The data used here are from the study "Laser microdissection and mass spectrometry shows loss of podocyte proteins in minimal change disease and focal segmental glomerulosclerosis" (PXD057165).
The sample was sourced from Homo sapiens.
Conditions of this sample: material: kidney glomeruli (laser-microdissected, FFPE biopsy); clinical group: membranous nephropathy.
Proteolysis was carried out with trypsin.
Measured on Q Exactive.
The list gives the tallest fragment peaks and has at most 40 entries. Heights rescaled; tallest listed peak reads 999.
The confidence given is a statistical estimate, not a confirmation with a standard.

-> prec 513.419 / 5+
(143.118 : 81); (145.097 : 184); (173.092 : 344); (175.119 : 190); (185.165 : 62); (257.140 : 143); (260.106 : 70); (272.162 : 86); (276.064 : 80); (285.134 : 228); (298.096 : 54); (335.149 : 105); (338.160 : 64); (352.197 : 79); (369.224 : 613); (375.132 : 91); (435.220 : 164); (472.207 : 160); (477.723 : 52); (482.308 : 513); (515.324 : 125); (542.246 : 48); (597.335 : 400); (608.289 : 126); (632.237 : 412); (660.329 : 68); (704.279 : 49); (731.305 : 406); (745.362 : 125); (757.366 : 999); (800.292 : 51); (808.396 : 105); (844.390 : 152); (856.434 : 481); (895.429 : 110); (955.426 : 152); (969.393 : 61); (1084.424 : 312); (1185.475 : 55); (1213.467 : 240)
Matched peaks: 175.119 y_1 | 257.140 a_2 | 285.134 b_2 | 335.149 y_2 | 338.160 b_3-H2O | 472.207 y_3 | 542.246 y_8-NH3(2+) | 632.237 y_4 | 704.279 b_6 | 731.305 y_5 | 844.390 y_6 | 955.426 y_7-NH3 | 969.393 b_8 | 1084.424 b_9 | 1185.475 a_10 | 1213.467 b_10
Peptide: HFATSC(+57.02)HQDEYSQQIVC(+57.02)HC(+57.02)R - 99%
Mods: carbamidomethylation on C6, carbamidomethylation on C17 and carbamidomethylation on C19 | Monoisotopic mass: 2562.0587 Da | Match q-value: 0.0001 | Species: Homo sapiens | Stretches of unproven order: H1-F2, A3-C6, H7-Q8, Y11-Q14